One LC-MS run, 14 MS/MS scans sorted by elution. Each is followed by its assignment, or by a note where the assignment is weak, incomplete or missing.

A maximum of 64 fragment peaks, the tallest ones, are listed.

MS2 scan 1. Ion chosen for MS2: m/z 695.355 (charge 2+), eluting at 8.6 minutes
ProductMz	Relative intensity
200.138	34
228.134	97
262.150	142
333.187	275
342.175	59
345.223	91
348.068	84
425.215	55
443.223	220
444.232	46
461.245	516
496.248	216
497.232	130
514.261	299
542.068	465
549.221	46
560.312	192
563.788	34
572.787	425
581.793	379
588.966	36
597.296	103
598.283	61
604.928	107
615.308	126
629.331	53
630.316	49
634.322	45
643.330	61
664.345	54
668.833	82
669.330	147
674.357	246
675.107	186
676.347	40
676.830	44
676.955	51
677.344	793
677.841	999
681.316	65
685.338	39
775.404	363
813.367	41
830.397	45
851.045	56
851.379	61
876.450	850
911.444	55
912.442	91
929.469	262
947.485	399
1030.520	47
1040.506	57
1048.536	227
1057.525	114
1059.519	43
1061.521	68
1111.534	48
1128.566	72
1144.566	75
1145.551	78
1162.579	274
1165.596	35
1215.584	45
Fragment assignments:
y2: 262.150
y3: 333.187
y4: 461.245
y5: 560.312
y6: 674.357
y7: 775.404
y8: 876.450
y9: 947.485
y10: 1048.536
y11: 1162.579
y11^2+: 581.793
b2: 228.134
b3: 342.175
b4: 443.223
b5: 514.261
b6: 615.308
b8: 830.397
b9: 929.469
b10: 1057.525
b11: 1128.566
b12: 1215.584
y10-H2O: 1030.520
y11-H2O: 1144.566
y11-NH3: 1145.551
y11-H2O^2+: 572.787
y12-H2O^2+: 629.331
b4-H2O: 425.215
b5-H2O: 496.248
b5-NH3: 497.232
b6-H2O: 597.296
b6-NH3: 598.283
b8-NH3: 813.367
b9-NH3: 912.442
b10-NH3: 1040.506
b11-NH3: 1111.534
a2: 200.138
Candidate peptides:
1. NLNTATTNVQASR [0.99]
Molecular formula: C55H96N20O22 | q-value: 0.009 | Precursor neutral mass: 1388.695 Da | Order not fixed by the main ion series: N1-L2

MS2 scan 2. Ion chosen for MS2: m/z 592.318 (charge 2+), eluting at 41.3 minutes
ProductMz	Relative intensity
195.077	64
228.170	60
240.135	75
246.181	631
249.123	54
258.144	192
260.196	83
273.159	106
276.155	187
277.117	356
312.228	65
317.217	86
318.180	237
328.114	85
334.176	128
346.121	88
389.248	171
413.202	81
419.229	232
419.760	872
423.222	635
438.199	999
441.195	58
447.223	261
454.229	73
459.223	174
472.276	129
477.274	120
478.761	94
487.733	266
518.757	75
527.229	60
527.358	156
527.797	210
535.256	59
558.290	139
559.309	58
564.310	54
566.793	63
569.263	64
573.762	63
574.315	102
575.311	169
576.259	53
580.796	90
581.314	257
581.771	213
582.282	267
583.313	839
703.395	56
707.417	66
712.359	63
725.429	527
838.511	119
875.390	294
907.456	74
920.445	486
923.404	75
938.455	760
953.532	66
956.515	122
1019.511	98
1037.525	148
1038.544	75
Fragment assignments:
y2: 246.181
y4: 472.276
y6: 725.429
y7: 838.511
y7^2+: 419.760
y8: 953.532
y8^2+: 477.274
y9^2+: 527.797
b3: 346.121
b6: 712.359
b8: 938.455
b9: 1037.525
y2-H2O: 228.170
y6-H2O: 707.417
b3-H2O: 328.114
b4-H2O: 441.195
b8-H2O: 920.445
b9-H2O: 1019.511
p-H2O^2+: 583.313
Candidate peptides:
1. ETDLPRPEVK [0.98]
Molecular formula: C51H86N14O18 | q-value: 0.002 | Precursor neutral mass: 1182.621 Da | Order not fixed by the main ion series: P5-R6, P7-E8

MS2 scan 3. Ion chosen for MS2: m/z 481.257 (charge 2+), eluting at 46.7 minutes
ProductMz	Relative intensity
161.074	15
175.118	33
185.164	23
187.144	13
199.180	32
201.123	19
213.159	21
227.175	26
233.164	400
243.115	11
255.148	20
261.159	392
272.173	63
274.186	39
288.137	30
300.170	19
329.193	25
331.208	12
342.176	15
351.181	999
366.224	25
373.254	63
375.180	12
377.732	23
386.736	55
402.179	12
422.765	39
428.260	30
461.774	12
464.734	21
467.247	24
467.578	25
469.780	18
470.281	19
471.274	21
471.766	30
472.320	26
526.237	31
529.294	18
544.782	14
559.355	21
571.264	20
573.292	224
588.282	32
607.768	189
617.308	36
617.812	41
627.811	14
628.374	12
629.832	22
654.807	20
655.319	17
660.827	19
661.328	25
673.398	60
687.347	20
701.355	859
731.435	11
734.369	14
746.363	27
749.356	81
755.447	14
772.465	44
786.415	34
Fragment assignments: no assignments
Candidate peptides: unidentified
Precursor neutral mass: 960.499 Da

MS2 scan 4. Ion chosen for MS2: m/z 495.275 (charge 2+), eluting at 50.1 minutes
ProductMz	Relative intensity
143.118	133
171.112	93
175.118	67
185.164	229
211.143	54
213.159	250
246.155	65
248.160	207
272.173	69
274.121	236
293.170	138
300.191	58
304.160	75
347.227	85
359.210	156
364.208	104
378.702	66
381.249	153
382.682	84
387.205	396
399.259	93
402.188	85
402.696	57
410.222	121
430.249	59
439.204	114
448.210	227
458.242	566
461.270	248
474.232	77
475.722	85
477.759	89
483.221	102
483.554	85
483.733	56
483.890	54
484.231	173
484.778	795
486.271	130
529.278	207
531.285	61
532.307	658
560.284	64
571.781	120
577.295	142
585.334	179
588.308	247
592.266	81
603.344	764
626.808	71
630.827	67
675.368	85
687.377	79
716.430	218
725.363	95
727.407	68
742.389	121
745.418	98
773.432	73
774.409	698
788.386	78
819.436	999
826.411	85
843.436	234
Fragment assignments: no assignments
Candidate peptides: none found
Precursor neutral mass: 988.535 Da

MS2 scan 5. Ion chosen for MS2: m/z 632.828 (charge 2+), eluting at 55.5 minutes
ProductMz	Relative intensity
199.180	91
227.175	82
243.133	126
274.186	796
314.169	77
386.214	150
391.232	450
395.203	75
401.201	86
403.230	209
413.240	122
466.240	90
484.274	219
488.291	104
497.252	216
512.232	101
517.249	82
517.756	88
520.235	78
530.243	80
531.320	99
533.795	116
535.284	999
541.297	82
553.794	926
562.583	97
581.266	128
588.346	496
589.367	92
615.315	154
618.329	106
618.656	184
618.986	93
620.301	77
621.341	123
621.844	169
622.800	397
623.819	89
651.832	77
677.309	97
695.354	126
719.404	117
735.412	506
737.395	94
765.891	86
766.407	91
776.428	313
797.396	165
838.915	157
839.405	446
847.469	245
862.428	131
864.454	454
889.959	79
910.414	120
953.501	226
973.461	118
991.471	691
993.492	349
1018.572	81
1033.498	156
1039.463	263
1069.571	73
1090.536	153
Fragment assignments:
y3: 395.203
y4: 466.240
y5: 581.266
y8: 910.414
b2: 227.175
b4: 484.274
b10: 1090.536
a2: 199.180
p-H2O^2+: 623.819
Candidate peptides:
1. LIQESIDAGYR [0.70]
2. LIQESLDAGYR [0.15]
Precursor neutral mass: 1263.641 Da

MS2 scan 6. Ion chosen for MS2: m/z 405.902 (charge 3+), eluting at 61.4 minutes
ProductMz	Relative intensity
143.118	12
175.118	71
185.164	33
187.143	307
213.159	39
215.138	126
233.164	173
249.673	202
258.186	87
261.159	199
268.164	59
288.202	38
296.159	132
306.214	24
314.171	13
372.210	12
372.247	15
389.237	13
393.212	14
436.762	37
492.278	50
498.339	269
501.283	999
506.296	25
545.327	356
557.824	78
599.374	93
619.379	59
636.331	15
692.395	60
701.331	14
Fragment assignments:
y4^2+: 258.186
y7^2+: 436.762
y8^2+: 501.283
y9^2+: 557.824
b2: 215.138
b6: 701.331
y4-NH3: 498.339
y4-NH3^2+: 249.673
y8-H2O^2+: 492.278
a2: 187.143
internal VL-CO: 185.164
internal VL: 213.159
Candidate peptides:
1. TLEELDVLRK [0.85]
2. something else [0.15]
Molecular formula: C53H94N14O18 | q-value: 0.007 | Precursor neutral mass: 1214.684 Da | Order not fixed by the main ion series: E4-D6, V7-K10

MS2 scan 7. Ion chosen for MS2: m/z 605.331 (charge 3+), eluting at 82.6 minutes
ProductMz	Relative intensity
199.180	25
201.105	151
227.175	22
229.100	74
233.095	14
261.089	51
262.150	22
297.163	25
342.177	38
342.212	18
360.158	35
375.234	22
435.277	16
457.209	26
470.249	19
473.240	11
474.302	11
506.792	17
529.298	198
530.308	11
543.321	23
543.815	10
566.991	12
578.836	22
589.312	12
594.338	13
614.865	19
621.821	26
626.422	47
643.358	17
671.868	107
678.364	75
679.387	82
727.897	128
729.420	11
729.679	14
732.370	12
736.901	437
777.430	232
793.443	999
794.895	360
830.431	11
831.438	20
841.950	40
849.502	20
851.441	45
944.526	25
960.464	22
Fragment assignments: no assignments
Candidate peptides: not identified
Precursor neutral mass: 1812.971 Da

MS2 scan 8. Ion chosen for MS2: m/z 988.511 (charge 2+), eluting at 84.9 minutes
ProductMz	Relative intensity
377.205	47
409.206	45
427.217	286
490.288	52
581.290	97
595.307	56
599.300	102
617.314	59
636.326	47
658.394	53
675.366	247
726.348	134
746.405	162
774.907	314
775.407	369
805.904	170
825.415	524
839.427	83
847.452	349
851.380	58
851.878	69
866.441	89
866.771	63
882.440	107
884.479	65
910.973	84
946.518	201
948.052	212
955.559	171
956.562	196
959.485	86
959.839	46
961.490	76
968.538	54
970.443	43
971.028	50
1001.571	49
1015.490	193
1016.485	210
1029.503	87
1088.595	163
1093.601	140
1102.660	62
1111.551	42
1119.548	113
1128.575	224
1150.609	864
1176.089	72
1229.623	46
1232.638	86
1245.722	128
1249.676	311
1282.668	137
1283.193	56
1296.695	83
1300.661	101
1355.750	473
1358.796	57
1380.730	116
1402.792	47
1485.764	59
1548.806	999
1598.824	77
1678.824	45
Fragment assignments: no assignments
Candidate peptides: no confident match
Precursor neutral mass: 1975.007 Da

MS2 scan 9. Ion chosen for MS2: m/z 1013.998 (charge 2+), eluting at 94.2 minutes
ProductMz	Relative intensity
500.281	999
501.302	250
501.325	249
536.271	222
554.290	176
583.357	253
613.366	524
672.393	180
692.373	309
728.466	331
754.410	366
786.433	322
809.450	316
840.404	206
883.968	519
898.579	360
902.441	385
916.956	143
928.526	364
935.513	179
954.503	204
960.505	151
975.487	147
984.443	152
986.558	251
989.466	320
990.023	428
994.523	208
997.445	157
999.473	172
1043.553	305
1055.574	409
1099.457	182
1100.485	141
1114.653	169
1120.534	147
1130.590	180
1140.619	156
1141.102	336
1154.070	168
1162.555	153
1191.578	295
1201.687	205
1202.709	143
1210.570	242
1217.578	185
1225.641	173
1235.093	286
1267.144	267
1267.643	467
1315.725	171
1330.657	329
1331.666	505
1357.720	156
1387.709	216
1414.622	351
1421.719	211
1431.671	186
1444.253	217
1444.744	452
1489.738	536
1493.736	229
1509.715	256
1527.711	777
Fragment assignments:
y4: 500.281
y5: 613.366
y8: 928.526
y9: 1043.553
y12: 1330.657
y13: 1493.736
y14^2+: 840.404
b8: 984.443
b9: 1099.457
b12: 1414.622
b13: 1527.711
b13-H2O: 1509.715
y12 iso1: 1331.666
Candidate peptides:
1. YLAWYGTEDPAFIPDLR [0.90]
Molecular formula: C97H135N21O27 | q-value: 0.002 | Precursor neutral mass: 2025.981 Da | Order not fixed by the main ion series: Y1-A3, G6-E8, P10-F12, P14-R17

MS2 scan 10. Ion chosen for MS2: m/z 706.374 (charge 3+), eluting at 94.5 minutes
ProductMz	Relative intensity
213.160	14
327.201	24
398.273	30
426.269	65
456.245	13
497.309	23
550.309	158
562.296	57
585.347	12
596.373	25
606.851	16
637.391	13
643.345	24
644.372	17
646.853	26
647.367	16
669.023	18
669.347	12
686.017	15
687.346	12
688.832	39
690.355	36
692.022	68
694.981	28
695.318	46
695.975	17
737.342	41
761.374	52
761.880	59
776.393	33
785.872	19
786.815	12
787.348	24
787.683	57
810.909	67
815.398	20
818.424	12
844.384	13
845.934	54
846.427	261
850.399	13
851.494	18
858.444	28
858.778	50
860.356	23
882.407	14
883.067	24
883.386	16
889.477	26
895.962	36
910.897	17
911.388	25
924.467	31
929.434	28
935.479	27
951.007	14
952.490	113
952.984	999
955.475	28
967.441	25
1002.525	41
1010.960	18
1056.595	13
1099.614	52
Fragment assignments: no assignments
Candidate peptides: unidentified
Precursor neutral mass: 2116.100 Da

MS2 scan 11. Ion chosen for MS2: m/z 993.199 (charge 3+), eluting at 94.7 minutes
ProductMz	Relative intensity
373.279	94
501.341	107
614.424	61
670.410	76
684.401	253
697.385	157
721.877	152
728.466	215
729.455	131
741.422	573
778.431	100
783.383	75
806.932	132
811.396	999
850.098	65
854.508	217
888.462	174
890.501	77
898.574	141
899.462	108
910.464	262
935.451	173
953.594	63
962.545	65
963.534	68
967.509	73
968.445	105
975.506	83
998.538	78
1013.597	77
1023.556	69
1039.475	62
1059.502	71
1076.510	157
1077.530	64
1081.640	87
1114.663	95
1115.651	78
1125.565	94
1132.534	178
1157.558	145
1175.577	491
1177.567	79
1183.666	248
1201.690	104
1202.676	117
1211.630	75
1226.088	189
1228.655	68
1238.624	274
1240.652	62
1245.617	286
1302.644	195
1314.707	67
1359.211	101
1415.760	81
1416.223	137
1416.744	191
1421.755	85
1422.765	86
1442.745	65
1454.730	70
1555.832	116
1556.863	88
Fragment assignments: no assignments
Candidate peptides: unassigned
Precursor neutral mass: 2976.575 Da

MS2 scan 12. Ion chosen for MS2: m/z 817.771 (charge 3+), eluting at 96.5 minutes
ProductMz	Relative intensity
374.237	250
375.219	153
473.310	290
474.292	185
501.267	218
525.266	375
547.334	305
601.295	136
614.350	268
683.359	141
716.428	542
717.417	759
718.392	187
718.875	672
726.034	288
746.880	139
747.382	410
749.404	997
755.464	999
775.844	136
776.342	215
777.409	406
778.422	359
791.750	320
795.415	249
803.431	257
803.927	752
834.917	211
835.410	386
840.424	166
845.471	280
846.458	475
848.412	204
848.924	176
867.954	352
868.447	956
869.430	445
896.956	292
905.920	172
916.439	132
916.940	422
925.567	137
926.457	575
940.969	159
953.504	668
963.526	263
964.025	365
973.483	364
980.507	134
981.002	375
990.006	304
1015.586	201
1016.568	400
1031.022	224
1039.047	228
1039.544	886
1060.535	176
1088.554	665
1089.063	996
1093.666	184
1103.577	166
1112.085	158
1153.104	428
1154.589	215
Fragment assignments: no assignments
Candidate peptides: unidentified
Precursor neutral mass: 2450.291 Da

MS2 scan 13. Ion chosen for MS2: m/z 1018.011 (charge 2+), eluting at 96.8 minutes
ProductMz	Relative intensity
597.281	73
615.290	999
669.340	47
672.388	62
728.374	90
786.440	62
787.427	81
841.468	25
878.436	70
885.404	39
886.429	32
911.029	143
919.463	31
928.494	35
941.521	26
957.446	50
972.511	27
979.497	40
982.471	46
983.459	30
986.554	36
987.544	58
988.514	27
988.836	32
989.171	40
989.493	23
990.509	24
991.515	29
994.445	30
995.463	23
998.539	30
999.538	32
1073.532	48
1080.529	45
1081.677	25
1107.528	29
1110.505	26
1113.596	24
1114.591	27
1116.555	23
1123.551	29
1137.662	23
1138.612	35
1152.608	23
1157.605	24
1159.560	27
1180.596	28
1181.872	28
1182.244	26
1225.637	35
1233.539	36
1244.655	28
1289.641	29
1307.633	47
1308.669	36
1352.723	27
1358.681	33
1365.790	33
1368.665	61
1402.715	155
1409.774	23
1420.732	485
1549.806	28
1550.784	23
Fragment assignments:
y5: 615.290
y6: 728.374
y7: 841.468
y8: 928.494
y12: 1352.723
y13: 1409.774
b9: 994.445
b10: 1107.528
b12: 1307.633
b13: 1420.732
y5-H2O: 597.281
y10-H2O: 1138.612
b12-H2O: 1289.641
b13-H2O: 1402.715
Candidate peptides:
1. LYFDSGPVDLSLLPPMDR [0.90]
Molecular formula: C93H143N21O28S | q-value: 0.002 | Precursor neutral mass: 2034.007 Da | Order not fixed by the main ion series: L1-S5, P7-D9, P14-R18

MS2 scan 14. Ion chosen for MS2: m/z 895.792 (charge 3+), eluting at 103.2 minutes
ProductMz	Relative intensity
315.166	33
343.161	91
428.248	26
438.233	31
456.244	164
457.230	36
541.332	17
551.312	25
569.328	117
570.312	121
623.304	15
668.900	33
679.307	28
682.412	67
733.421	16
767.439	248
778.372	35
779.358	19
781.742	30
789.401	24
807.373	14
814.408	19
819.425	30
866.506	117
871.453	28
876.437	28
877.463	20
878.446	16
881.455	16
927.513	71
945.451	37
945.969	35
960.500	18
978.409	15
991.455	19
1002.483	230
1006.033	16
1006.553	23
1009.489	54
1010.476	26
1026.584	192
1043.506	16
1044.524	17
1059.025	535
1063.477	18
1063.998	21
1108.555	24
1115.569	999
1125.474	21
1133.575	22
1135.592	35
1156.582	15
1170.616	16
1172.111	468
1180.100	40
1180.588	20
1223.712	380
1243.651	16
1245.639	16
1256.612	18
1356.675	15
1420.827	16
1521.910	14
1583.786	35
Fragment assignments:
y17^2+: 1002.483
y18^2+: 1059.025
y19^2+: 1115.569
y20^2+: 1172.111
b4: 343.161
b5: 456.244
b6: 569.328
b7: 682.412
y4-H2O: 428.248
b5-H2O: 438.233
b6-H2O: 551.312
b10-NH3: 1009.489
a4: 315.166
a6: 541.332
Candidate peptides:
1. DGGLIIINDDIELLTEEEKEDLAK [0.60]
2. something else [0.40]
Precursor neutral mass: 2684.354 Da

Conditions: Proteins were proteolysed with trypsin. Instrument: LTQ Orbitrap Velos; fragmentation: CID.